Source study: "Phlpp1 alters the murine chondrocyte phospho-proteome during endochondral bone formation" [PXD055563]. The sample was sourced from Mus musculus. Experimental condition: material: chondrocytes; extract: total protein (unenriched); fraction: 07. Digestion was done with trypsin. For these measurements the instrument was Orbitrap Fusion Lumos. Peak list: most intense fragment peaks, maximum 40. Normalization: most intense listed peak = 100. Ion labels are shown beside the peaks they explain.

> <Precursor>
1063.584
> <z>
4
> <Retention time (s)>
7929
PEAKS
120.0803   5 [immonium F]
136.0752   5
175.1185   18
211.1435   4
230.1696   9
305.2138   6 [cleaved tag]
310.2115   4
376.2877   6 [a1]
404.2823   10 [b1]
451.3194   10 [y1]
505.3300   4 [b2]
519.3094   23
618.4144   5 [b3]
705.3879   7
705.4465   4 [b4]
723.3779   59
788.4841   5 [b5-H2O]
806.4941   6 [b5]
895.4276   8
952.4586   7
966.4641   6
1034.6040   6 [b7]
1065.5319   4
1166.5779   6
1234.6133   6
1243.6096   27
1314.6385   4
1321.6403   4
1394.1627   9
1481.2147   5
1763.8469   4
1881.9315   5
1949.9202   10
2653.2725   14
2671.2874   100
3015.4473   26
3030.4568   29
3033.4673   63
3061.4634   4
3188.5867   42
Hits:
  (tmtpro)-VTLSTLDTC(cam)ESSFTPLVVIELAQDVK(tmtpro)DETK(tmtpro) - 0.60
  another sequence or form - 0.40
Observed mass: 4250.307 Da